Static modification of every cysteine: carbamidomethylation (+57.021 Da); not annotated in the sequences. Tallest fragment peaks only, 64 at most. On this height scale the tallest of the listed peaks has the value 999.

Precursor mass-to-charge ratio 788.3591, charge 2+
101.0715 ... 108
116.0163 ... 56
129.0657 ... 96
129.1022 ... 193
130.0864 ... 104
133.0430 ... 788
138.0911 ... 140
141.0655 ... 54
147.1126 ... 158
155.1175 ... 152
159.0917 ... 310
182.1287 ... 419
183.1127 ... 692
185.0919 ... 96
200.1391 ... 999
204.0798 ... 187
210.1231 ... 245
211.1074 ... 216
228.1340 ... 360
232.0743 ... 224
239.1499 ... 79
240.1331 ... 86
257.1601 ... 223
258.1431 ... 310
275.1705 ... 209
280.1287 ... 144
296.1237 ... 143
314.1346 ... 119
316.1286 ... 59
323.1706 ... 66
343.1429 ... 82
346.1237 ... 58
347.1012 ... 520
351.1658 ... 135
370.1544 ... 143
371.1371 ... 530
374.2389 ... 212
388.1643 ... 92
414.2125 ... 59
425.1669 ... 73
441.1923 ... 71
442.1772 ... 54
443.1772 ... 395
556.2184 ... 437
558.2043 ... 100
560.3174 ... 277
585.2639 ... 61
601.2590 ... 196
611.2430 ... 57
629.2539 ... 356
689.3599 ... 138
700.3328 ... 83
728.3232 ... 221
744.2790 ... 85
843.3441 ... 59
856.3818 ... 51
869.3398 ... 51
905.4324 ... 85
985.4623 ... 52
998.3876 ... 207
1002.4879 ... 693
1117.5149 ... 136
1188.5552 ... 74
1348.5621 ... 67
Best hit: QVCADPSEEWVQK
Match probability: 99%
Chemical formula: C67H102N18O24S | Bonds covered: 10 of 12 | Order not shown by the fragments: Q1-V2, S7-E8
Labelled peaks: 101.0715 [a1], 129.1022 [y1-H2O], 130.0864 [y1-NH3], 133.0430 [imm. C(cam)], 147.1126 [y1], 159.0917 [imm. W], 185.0919 [PS internal], 200.1391 [a2], 204.0798 [CA-CO internal], 210.1231 [b2-H2O], 211.1074 [b2-NH3], 228.1340 [b2], 232.0743 [CA internal], 257.1601 [y2-H2O], 258.1431 [y2-NH3], 275.1705 [y2], 296.1237 [PSE-H2O internal], 314.1346 [PSE internal], 316.1286 [EW internal], 346.1237 [SEE internal], 347.1012 [CAD internal], 370.1544 [b3-H2O], 371.1371 [b3-NH3], 374.2389 [y3], 388.1643 [b3], 414.2125 [WVQ internal], 441.1923 [b4-H2O], 442.1772 [b4-NH3], 443.1772 [PSEE internal], 556.2184 [b5-H2O], 560.3174 [y4], 629.2539 [PSEEW internal], 689.3599 [y5], 728.3232 [PSEEWV internal], 869.3398 [b8-H2O], 905.4324 [y7], 985.4623 [y8-NH3], 998.3876 [b9-H2O], 1002.4879 [y8], 1117.5149 [y9], 1188.5552 [y10]

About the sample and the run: The sample comes from Homo sapiens. The sample: material: PBMC supernatant (secretome). Protease for the digest: trypsin. How were the ions fragmented? By HCD.